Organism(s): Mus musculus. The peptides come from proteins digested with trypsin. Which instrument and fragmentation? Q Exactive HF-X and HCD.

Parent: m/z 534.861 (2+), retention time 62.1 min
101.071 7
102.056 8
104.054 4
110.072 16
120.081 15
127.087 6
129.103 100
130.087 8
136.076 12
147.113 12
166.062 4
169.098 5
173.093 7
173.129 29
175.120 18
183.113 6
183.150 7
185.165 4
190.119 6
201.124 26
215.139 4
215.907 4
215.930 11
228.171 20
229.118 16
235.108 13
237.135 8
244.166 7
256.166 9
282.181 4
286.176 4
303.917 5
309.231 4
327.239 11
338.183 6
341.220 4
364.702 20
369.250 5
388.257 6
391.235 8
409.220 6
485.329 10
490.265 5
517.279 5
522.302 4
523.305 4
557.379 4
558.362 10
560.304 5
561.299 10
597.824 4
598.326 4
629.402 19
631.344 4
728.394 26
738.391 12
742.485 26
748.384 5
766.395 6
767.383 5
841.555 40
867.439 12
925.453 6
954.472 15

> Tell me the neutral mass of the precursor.
That works out to 1067.707 Da: (m/z − 1.00728) × 2.

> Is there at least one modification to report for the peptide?
No modification to report.

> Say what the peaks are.
147.11 y1 | 388.26 y4 | 558.36 y6 | 629.40 y7 | 742.49 y8 | 841.56 y9 | 485.33 y10++ | 228.17 b2 | 327.24 b3 | 129.10 y1-H2O | 130.09 y1-NH3 | 201.12 y2-NH3 | 309.23 b3-H2O | 341.22 internal VIAG

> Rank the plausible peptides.
- VKVIAGIGLAK, firm, 99%